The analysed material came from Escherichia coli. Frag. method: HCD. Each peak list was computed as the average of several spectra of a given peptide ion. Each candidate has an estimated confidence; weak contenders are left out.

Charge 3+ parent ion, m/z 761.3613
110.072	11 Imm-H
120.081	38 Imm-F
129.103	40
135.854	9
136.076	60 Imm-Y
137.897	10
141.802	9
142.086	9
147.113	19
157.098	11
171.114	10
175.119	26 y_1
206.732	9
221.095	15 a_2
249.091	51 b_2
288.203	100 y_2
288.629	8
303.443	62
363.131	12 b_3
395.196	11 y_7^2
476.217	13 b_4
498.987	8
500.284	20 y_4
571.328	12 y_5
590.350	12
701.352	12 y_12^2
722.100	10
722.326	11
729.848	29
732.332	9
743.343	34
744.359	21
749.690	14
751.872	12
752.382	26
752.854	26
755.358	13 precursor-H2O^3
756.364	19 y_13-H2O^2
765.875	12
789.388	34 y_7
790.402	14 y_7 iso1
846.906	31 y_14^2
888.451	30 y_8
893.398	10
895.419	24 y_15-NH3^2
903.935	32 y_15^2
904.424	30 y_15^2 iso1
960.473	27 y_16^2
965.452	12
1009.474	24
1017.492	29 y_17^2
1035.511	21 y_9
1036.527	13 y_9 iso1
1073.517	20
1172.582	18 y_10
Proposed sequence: M[Oxidation]TNLNYQQTHFVMSAPDIR, 99%
Modifications: oxidation on M1
Molecular formula: C98H152N28O31S2
Monoisotopic mass: 2281.0620 Da
Explained intensity: 60%
From protein: Probable GTP-binding protein EngB (engB, P0A6P7)